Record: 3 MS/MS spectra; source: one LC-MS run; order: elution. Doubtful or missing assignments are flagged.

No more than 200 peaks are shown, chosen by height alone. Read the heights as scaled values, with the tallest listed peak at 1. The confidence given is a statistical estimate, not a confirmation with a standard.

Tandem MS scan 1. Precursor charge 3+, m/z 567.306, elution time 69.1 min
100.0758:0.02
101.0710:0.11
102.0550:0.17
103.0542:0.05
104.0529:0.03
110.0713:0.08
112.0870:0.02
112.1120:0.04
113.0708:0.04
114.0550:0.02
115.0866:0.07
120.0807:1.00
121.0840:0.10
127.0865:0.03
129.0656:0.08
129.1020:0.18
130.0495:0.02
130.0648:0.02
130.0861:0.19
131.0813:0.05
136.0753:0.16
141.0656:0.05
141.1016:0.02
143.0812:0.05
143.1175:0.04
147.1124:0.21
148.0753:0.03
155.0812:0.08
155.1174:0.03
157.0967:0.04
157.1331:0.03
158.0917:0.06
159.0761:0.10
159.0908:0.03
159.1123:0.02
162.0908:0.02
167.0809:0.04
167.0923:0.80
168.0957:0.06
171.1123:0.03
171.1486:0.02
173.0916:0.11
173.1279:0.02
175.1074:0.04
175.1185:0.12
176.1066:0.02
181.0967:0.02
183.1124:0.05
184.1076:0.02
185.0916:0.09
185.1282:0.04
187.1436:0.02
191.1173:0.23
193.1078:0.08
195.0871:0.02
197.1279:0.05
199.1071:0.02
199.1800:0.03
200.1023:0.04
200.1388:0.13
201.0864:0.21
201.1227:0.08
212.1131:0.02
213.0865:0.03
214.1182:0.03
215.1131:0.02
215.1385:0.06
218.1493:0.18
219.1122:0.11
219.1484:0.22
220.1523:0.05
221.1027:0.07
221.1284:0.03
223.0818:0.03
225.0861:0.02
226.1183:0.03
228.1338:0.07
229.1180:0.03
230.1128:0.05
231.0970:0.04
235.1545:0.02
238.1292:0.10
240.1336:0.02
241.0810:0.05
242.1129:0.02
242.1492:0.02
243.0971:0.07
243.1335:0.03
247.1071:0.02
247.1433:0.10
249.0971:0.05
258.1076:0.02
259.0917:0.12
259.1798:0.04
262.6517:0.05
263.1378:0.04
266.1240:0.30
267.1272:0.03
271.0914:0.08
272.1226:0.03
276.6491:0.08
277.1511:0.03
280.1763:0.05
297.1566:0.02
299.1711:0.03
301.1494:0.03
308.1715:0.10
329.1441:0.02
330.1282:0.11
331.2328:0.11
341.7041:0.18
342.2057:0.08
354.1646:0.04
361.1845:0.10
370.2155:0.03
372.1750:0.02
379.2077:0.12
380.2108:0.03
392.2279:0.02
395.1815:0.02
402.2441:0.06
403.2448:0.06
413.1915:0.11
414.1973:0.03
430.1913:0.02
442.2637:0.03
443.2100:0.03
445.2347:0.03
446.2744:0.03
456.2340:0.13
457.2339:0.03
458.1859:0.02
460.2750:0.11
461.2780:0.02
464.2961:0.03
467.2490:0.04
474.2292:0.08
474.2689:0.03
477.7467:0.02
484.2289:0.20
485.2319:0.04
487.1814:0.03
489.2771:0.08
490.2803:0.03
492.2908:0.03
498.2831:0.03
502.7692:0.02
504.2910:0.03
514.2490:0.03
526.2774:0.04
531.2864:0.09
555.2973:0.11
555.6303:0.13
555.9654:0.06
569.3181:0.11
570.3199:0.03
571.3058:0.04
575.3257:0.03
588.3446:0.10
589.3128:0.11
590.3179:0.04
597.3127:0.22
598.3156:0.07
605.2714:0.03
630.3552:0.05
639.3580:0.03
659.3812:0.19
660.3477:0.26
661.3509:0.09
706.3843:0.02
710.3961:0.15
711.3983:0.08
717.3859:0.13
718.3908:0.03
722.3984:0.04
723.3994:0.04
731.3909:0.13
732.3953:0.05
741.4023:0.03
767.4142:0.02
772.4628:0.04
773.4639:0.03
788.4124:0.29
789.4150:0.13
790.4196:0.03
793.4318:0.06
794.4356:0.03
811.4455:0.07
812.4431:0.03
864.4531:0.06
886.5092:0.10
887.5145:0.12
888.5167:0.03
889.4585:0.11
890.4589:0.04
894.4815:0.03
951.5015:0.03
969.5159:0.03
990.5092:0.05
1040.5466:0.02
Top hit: AFAH(cam)LITTGAAEELAK (confidence 0.60); else (cam)-AFAHLITTGAAEELAK (confidence 0.15)
Peak labels (top candidate): Imm-F (120.0807), y8 (788.4124), y6 (660.3477), a2 (191.1173), b5 (597.3127), y1 (147.1124), b4 (484.2289), y1-17 (130.0861), y1-18 (129.1020), y2 (218.1493), Imm-E (102.0550), b6 (710.3961), y2-18 (200.1388), a4 (456.2340), y7 (731.3909), y8 13C (789.4150), internal AH(cam)L (379.2077), y9 (889.4585), internal AEE (330.1282), a5 (569.3181), y3 (331.2328), y5 (589.3128), b2 (219.1122), y4 (460.2750), internal FAH(cam) (413.1915), Imm-F 13C (121.0840), y6 13C (661.3509), y2-17 (201.1227), Imm-H (110.0713), b6 13C (711.3983), b7 (811.4455), b5 13C (598.3156), b7-18 (793.4318), y7 13C (732.3953), y10 (990.5092), internal TGA (230.1128), internal GAA (200.1023), b4 13C (485.2319), y9 13C (890.4589), internal FAH(cam)L (526.2774), internal EEL-18 (354.1646), y5-18 (571.3058), y5 13C (590.3179), y9^2 (445.2347), y4-18 (442.2637), internal AH(cam)LI (492.2908), a5 13C (570.3199), internal AAE (272.1226), b7 13C (812.4431), y14^2 (741.4023), a4 13C (457.2339), b7-18 13C (794.4356), b9 (969.5159), internal AH(cam)L 13C (380.2108), y8 13C2 (790.4196), b9-18 (951.5015), internal TGAA (301.1494), b8-18 (894.4815), internal FAH(cam) 13C (414.1973), internal AEEL (443.2100), b10 (1040.5466), internal GAAE (329.1441), y4 13C (461.2780), internal EEL (372.1750)

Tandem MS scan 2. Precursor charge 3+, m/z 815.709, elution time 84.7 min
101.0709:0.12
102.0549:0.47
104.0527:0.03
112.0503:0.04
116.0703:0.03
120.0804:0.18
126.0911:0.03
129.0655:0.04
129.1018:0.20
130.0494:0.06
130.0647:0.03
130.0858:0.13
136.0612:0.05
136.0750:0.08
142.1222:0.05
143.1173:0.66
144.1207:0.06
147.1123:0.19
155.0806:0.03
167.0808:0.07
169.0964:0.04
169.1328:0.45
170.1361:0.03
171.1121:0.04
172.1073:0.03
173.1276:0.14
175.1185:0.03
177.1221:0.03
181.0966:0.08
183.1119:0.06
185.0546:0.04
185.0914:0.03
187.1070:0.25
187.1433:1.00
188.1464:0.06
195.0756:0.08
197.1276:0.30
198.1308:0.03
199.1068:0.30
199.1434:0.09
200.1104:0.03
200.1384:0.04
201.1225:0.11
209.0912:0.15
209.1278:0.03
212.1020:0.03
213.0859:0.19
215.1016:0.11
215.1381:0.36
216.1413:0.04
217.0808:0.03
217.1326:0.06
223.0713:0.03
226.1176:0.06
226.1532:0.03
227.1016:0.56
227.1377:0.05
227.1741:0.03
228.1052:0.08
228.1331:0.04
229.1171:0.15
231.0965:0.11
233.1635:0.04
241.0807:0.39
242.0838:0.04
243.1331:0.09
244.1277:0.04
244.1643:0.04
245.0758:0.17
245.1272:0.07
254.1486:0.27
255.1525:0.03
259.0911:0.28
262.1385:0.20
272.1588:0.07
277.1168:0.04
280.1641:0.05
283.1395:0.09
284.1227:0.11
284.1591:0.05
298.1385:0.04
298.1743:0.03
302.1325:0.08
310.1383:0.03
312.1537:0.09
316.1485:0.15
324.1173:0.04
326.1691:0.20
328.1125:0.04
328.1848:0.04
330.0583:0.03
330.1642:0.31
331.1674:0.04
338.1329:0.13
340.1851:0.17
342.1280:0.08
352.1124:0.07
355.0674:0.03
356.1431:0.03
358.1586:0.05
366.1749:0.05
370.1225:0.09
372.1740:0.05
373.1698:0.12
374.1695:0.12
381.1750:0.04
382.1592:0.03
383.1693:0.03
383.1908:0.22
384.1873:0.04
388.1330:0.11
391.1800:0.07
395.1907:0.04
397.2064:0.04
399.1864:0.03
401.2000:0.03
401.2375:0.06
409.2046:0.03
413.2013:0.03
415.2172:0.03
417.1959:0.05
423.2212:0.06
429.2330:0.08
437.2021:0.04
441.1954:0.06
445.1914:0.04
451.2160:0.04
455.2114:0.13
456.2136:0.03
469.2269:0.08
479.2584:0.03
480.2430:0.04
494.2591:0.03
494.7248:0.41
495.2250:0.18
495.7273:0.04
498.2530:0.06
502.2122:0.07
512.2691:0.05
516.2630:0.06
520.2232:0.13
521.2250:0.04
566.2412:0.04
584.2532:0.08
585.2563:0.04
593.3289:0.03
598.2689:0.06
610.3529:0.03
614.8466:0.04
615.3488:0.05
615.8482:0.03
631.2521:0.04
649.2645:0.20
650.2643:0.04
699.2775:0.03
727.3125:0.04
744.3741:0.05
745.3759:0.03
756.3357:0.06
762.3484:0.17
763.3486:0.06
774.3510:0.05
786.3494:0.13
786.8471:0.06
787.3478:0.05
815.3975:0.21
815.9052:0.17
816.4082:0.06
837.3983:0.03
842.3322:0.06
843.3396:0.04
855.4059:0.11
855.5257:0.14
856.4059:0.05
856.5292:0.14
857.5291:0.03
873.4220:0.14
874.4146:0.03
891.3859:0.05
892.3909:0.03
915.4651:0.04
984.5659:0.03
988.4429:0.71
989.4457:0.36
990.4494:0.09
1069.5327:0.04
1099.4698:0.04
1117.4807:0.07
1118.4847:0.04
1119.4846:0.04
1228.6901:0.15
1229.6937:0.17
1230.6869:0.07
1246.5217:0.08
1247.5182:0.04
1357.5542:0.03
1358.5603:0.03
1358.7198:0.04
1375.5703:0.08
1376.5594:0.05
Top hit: TIDVSLDEPVEEEPEIEEEDK as its M+1 isotope (confidence 0.99)
Peak labels: a2 (187.1433), y8 (988.4429), Imm-E (102.0549), y8^2 (494.7248), b2 (215.1381), y8 13C (989.4457), b3 (330.1642), b2-18 (197.1276), y5 (649.2645), y1-18 (129.1018), internal EPV (326.1691), y2 (262.1385), y1 (147.1123), y8^2 13C (495.2250), y6 (762.3484), internal PEI (340.1851), internal SLD (316.1485), b8 (873.4220), y4 (520.2232), internal LDEP (455.2114), internal EEP-18 (338.1329), y1-17 (130.0858), y13^2 (786.3494), y3-18 (373.1698), internal DVS-18 (284.1227), b8-18 (855.4059), internal EEE (388.1330), b3-18 (312.1537), y8 13C2 (990.4494), internal EEE-18 (370.1225), internal EPEI (469.2269), y10 (1246.5217), b4 (429.2330), internal PVEEE (584.2532), internal DVS (302.1325), internal DEP (342.1280), y11 (1375.5703), y4-18 (502.2122), y9 (1117.4807), y3 (391.1800), a2 13C (188.1464), b5-18 (498.2530), y13^2 13C (786.8471), internal DEPV (441.1954), internal PEIEE (598.2689), a4 (401.2375), y6 13C (763.3486), b5 (516.2630), internal LDE (358.1586), y13^2 13C2 (787.3478), internal EIE (372.1740), b8-18 13C (856.4059), y7 (891.3859), b7 (744.3741), internal SLDE (445.1914), y5 13C (650.2643), y2-18 (244.1277), b2 13C (216.1413), y10 13C (1247.5182), y9 13C (1118.4847), internal DEP-18 (324.1173), internal PVEEE 13C (585.2563), y5-18 (631.2521), internal PEIEEE (727.3125), y9-18 (1099.4698), b10 (1069.5327), y8^2 13C2 (495.7273), y9 13C2 (1119.4846), b3 13C (331.1674), internal IDV (328.1848), y4 13C (521.2250), internal SLD-18 (298.1385), b7 13C (745.3759), internal EEP (356.1431), b2-18 13C (198.1308), internal IDVS (415.2172), y7 13C (892.3909), y11-18 (1357.5542), y11-18 13C (1358.5603), internal LDEP 13C (456.2136)

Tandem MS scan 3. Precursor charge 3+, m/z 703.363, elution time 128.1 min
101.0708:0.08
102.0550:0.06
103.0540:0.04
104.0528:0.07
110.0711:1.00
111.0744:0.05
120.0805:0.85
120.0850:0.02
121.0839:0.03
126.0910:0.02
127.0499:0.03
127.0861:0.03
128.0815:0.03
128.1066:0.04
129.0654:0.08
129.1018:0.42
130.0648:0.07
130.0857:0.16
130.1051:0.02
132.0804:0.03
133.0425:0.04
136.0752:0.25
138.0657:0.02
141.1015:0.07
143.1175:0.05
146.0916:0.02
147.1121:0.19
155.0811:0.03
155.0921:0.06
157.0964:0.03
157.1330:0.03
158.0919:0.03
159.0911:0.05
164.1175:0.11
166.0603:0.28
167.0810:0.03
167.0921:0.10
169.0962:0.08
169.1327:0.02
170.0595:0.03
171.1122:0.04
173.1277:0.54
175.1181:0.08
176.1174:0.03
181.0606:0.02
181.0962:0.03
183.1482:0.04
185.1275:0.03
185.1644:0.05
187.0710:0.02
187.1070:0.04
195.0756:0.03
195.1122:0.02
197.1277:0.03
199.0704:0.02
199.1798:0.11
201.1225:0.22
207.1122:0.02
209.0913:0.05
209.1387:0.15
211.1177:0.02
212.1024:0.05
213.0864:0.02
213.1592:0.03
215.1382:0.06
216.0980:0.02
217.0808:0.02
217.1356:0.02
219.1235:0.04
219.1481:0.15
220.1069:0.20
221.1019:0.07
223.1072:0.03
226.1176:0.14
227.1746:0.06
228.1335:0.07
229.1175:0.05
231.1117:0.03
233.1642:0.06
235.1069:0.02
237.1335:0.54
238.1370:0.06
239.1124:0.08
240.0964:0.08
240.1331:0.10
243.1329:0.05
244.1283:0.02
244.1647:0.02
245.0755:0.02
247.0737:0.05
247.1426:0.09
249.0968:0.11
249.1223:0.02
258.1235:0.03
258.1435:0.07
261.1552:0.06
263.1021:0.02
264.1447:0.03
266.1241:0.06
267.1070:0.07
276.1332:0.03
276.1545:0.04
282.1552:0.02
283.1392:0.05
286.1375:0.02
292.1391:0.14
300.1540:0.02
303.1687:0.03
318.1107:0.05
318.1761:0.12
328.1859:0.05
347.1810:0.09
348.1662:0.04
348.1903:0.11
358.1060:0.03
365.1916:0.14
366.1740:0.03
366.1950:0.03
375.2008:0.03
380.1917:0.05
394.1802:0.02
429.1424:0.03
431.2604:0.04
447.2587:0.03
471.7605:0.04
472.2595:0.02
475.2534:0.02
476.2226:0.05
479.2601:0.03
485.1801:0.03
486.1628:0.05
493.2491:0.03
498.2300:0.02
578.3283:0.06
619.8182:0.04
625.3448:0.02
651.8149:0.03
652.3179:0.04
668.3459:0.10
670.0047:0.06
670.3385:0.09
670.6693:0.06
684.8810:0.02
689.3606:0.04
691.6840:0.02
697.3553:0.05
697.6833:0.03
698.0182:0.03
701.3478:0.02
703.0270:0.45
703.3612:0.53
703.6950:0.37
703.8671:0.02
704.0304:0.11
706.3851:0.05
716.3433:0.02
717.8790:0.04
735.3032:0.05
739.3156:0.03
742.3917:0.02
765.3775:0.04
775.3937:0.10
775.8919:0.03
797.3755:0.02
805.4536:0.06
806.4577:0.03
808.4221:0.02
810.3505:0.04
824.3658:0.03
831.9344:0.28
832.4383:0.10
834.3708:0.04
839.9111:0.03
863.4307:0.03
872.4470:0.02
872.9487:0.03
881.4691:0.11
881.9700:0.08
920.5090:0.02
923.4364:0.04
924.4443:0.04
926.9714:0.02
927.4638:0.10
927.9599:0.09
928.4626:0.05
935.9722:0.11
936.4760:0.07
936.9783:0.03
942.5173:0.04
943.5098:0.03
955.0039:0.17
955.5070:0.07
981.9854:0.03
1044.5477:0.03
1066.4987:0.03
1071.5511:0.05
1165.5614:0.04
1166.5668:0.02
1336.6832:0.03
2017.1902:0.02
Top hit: VHQQMDALIEHVQFIGNK as its M+1 isotope (confidence 0.99)
Peak labels: Imm-H (110.0711), Imm-F (120.0805), b2 (237.1335), precursor^3 13C (703.3612), precursor^3 (703.0270), y1-18 (129.1018), precursor^3 13C2 (703.6950), y1 (147.1121), y1-17 (130.0857), a2 (209.1387), b3 (365.1916), y3 (318.1761), precursor^3 13C3 (704.0304), y16^2 (935.9722), y16-17^2 (927.4638), y17^3 13C (670.3385), b3-18 (347.1810), y16-17^2 13C (927.9599), Imm-Q (101.0708), y16^2 13C (936.4760), Imm-M (104.0528), y2 (261.1552), y17^3 13C2 (670.6693), y5 (578.3283), Imm-E (102.0550), b2 13C (238.1370), y17^3 (670.0047), y7 (805.4536), precursor-17^3 (697.3553), internal MDA (318.1107), Imm-H 13C (111.0744), b4-17 (476.2226), internal IEH (380.1917), y9 (1071.5511), y16-17^2 13C2 (928.4626), y6 (706.3851), b2-18 (219.1235), b10 (1165.5614), b8 13C (924.4443), b3-17 (348.1662), b7 (810.3505), y6-17 (689.3606), b11^2 13C (652.3179), y8^2 (471.7605), y8 (942.5173), b13^2 (765.3775), b8 (923.4364), y4 (431.2604), precursor-17^3 13C (697.6833), precursor-17^3 13C2 (698.0182), Imm-F 13C (121.0839), b11^2 (651.8149), y16^2 13C2 (936.9783), internal EHV (366.1740), internal VQF (375.2008), internal IEHV (479.2601), y15-17^2 (863.4307), y7 13C (806.4577), b3 13C (366.1950), b4 (493.2491), b6 (739.3156), b12^2 (701.3478), internal DAL (300.1540), y13^2 (742.3917), y12^2 (684.8810), y2-17 (244.1283), y1-18 13C (130.1051), b10 13C (1166.5668), y16-18^2 (926.9714), internal HQQ (394.1802), y8^2 13C (472.2595)

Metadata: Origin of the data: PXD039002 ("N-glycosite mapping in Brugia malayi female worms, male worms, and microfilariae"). Derived from Brugia malayi. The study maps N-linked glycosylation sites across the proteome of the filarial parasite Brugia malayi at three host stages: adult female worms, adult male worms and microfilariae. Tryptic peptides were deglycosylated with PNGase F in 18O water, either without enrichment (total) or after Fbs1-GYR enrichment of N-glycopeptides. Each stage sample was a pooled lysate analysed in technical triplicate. Sample details: material: microfilariae; time: microfilariae; treatment: PNGase F deglycosylation in 18O water; extract: total tryptic peptides (no enrichment). The enzyme used for digestion was trypsin. MS/MS on Q Exactive, fragmentation by HCD.